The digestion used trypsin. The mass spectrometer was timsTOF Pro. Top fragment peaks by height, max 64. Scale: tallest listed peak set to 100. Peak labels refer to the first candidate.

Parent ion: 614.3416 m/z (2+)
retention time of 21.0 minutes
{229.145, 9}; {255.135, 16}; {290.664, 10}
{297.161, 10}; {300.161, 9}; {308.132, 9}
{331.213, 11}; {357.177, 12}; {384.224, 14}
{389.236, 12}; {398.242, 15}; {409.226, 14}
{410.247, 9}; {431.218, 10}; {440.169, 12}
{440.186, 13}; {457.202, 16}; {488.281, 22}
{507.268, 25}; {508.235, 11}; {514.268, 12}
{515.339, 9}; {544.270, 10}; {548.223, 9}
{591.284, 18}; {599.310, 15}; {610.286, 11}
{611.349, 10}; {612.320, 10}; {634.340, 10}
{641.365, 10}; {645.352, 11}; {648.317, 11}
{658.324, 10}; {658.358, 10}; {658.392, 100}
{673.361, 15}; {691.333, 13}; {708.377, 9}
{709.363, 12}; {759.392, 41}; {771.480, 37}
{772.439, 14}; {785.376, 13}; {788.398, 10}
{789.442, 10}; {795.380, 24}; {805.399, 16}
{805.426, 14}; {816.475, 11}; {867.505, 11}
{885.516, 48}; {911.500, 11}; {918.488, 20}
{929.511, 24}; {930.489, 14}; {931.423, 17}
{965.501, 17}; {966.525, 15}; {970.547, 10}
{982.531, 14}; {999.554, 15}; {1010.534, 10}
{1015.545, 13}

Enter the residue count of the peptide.
11 amino acid residues.

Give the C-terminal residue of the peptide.
Lysine, K.

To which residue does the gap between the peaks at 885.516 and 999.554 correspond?
The gap is 114.038, which matches asparagine (N), residue mass 114.043.

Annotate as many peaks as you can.
488.281 y4, 658.392 y6 +GI, 771.480 y7 +L, 885.516 y8 +N, 999.554 y9 +N, 457.202 b4, 641.365 y6-NH3, 982.531 y9-NH3, 440.186 b4-NH3, 610.286 b6-NH3, 384.224 int GINV, 398.242 int NLGI

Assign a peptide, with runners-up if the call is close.
DLNNLGINVQK
Probability: 0.99

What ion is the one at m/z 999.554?
Peak m/z 999.554 -> y9: the last 9 residues (NNLGINVQK), charge 1+.

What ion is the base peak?
The peak at m/z 658.392 belongs to y6, i.e. the last 6 residues (GINVQK), charge 1+.